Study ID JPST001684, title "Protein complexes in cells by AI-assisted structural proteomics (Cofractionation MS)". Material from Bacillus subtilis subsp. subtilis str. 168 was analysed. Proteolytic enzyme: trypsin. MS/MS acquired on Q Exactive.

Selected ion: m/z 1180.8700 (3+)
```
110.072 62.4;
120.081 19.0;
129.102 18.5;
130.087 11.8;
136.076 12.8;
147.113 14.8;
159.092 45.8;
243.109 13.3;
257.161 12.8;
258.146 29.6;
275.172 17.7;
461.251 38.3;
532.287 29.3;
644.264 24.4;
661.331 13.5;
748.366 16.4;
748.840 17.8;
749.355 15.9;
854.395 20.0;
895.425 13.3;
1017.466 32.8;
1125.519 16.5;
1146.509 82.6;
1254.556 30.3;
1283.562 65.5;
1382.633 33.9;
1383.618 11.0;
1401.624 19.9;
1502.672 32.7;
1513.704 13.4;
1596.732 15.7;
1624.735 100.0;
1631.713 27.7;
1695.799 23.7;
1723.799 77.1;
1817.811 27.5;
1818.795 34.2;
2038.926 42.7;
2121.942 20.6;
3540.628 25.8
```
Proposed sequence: DGADREPLYEHVNQVWETFEETFSEAWQK
Chance of being right: 99%
Modifications: none
Monoisotopic mass: 3539.5906 Da
Intensity explained: 94%
Cleavages seen: 22 of 28
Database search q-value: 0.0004
Organism: Bacillus subtilis
Observed mass: 3539.588 Da
Order not shown by the fragments: D1-R5, P7-L8, E21-T22
Peaks accounted for:
110.072,imm(H)
120.081,imm(F)
129.102,y1-H2O
130.087,y1-NH3
136.076,imm(Y)
147.113,y1
159.092,imm(W)
243.109,int NQ
257.161,y2-H2O
258.146,y2-NH3
275.172,y2
461.251,y3
532.287,y4
644.264,b6
661.331,y5
748.366,y6
748.840,b13^2+
854.395,b8
895.425,y7
1017.466,b9
1125.519,y9
1146.509,b10
1254.556,y10
1283.562,b11
1382.633,b12
1383.618,y11-H2O
1401.624,y11
1502.672,y12
1513.704,y24^2+
1596.732,a14
1624.735,b14
1631.713,y13
1695.799,a15
1723.799,b15
1817.811,y14
2038.926,b17
2121.942,b18-H2O